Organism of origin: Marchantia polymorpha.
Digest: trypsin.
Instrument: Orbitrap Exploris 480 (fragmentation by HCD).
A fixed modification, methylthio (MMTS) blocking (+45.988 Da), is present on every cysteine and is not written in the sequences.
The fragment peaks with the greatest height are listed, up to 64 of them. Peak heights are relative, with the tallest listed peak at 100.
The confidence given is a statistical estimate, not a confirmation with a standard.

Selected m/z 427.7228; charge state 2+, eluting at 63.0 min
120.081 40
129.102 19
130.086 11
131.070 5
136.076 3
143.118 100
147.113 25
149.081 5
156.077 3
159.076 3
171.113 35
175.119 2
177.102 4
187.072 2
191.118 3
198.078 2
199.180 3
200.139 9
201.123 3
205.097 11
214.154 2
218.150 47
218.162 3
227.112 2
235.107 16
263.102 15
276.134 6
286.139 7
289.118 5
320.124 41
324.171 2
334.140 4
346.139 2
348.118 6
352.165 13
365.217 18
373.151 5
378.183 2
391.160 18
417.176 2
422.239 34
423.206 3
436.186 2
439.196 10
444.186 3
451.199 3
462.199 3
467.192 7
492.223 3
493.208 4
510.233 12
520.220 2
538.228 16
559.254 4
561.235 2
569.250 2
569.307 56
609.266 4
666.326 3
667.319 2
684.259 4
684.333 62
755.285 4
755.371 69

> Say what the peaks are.
m/z 120.08: imm(F)
m/z 129.10: y1-H2O
m/z 130.09: y1-NH3
m/z 143.12: a2
m/z 147.11: y1
m/z 159.08: int(AD-CO)
m/z 171.11: b2
m/z 177.10: int(FG-CO)
m/z 187.07: int(AD)
m/z 200.14: y2-H2O
m/z 201.12: y2-NH3
m/z 205.10: int(FG)
m/z 218.15: y2
m/z 235.11: int(DF-CO)
m/z 263.10: int(DF)
m/z 276.13: int(GFA)
m/z 286.14: b3
m/z 320.12: int(DFG)
m/z 334.14: int(ADF)
m/z 352.17: int(FGF)
m/z 365.22: y3
m/z 391.16: int(ADFG)
m/z 422.24: y4
m/z 467.19: int(DFGF)
m/z 569.31: y5
m/z 666.33: y6-H2O
m/z 684.33: y6
m/z 755.37: y7

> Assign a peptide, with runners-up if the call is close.
VADFGFAK [0.99]

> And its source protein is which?
Protein kinase domain-containing protein (AXG93_3857s1110, A0A176W4D7), residues 205 to 212 (not unique: other genes encoding it, 1).

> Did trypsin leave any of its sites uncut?
It has none.

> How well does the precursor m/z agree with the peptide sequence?
The m/z calculates to 427.7240, so the error is -2.8 ppm.